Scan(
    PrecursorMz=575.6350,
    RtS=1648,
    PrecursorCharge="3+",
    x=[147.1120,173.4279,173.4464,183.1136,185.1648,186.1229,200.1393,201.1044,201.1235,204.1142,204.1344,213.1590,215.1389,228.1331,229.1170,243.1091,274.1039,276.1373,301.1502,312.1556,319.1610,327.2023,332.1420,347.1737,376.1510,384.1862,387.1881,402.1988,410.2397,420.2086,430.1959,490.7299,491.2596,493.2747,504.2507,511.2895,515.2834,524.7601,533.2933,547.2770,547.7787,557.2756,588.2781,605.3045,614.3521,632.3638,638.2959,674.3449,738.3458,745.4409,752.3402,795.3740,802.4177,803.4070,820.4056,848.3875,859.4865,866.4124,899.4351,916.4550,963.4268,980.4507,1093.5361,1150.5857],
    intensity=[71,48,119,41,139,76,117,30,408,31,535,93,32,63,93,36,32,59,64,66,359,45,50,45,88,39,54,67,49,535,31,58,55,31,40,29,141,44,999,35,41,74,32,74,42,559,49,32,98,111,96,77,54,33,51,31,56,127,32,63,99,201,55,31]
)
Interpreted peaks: 147.1120 y1 +K | 204.1344 y2 +G | 319.1610 y3 +D | 420.2086 y4 +T | 533.2933 y5 +L | 632.3638 y6 +V | 745.4409 y7 +L | 859.4865 y8 +N | 229.1170 b2 +DL | 376.1510 b3 +M[+15.9949] | 504.2507 b4 +K | 738.3458 b6 +AY | 795.3740 b7 +G | 866.4124 b8 +A | 980.4507 b9 +N | 490.7299 b9++ | 1093.5361 b10 +L | 547.2770 b10++ | 186.1229 y2-H2O | 301.1502 y3-H2O | 402.1988 y4-H2O | 515.2834 y5-H2O | 614.3521 y6-H2O | 312.1556 b3-CH4SO | 511.2895 b5-CH4SO | 557.2756 b5-H2O | 848.3875 b8-H2O | 916.4550 b9-CH4SO | 963.4268 b9-NH3 | 201.1235 a2 | 185.1648 int LV-CO | 200.1393 int KA | 213.1590 int LV | 215.1389 int LT | 228.1331 int NL | 243.1091 int GAN | 274.1039 int TDG | 276.1373 int M[+15.9949]K | 327.2023 int NLV | 347.1737 int M[+15.9949]KA | 387.1881 int LTDG | 547.7787 b10++ 13C
Match: DLM[+15.9949]KAYGANLVLTDGK - 99%
Modifications: oxidation on M3; Formula: C75H125N19O25S; Precursor error: +1.0 ppm; Bond coverage: 13 of 15; Source protein: Cysteine synthase (cysK, Q186F0); Precursor neutral mass: 1723.883 Da; Residues the ladder does not order: D1-L2, A5-Y6

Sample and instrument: Biological source: Clostridioides difficile 630. Sample conditions: strain: 630; material: cell lysate; extract: RNA-bait pull-down eluate (streptavidin beads). Digestion of the proteins employed trypsin. MS2 spectra: HCD, acquired on Orbitrap Fusion.